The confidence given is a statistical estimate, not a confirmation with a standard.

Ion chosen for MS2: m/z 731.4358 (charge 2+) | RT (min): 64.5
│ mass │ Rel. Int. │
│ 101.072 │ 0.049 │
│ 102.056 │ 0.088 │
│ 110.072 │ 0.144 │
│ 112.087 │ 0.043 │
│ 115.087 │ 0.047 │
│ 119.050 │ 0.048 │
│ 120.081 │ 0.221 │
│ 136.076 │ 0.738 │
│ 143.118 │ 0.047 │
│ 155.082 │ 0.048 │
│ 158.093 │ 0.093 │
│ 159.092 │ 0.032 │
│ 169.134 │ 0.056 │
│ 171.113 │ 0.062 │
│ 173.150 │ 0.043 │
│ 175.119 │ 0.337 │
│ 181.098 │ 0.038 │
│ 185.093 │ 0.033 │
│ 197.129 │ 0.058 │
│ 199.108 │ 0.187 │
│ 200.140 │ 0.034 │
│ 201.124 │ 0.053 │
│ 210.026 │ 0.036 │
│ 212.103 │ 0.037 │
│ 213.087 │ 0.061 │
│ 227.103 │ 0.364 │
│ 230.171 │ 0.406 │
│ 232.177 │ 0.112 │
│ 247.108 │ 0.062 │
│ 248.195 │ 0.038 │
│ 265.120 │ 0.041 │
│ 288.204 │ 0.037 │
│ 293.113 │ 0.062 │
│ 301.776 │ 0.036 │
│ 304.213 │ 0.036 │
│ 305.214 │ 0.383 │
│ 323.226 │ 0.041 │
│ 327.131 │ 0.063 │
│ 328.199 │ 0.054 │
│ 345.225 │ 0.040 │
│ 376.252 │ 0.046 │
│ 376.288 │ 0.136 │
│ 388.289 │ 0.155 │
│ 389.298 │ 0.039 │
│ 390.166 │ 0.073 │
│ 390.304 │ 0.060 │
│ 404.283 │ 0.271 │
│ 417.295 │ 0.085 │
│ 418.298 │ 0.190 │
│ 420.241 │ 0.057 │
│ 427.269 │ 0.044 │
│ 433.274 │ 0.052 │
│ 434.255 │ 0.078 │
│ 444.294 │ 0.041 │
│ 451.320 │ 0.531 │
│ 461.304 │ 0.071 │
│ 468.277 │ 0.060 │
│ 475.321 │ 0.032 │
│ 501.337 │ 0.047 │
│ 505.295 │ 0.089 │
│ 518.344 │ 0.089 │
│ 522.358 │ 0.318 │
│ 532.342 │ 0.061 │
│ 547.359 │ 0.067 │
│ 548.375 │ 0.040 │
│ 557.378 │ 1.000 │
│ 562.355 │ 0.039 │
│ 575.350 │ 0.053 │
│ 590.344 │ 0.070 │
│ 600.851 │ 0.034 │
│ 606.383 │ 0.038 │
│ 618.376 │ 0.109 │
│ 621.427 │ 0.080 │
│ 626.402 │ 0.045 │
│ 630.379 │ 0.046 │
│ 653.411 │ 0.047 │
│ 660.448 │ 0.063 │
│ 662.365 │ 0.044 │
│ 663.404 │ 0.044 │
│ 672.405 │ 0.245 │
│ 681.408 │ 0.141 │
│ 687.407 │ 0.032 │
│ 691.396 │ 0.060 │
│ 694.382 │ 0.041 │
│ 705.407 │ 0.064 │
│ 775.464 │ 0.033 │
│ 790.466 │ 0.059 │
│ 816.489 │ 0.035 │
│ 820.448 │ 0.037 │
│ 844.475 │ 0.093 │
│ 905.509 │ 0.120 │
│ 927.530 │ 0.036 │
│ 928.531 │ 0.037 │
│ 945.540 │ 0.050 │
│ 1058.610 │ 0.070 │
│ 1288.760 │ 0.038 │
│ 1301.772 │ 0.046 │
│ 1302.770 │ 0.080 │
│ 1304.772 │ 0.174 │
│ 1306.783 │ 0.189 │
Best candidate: [TMTpro]-VGETVDLVGLR, 0.99
PTMs: a TMTpro tag on the N-terminus; Molecular formula: C58[13C]7H113N15[15N]2O20; Calculated mass: 1460.8523 Da; Share of listed intensity explained: 30%; Bond coverage: 10 of 10; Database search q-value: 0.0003; Observed mass: 1460.857 Da
Explained peaks:
mz,ion
557.378,y5
305.214,tag ion
175.119,y1
404.283,b1
672.405,y6
376.288,a1
158.093,y1-NH3
102.056,imm E
461.304,b2
590.344,b3
691.396,b4
790.466,b5
328.199,y3-NH3
663.404,a4
427.269,y4-NH3
112.087,imm R-NH3
444.294,y4
345.225,y3
562.355,a3
288.204,y2

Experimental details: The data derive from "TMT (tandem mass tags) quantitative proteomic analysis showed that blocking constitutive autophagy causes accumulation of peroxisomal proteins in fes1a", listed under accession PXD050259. The sample under study is from Arabidopsis thaliana. Digestion protease: trypsin. Spectra were acquired by HCD fragmentation; the instrument was Q Exactive HF.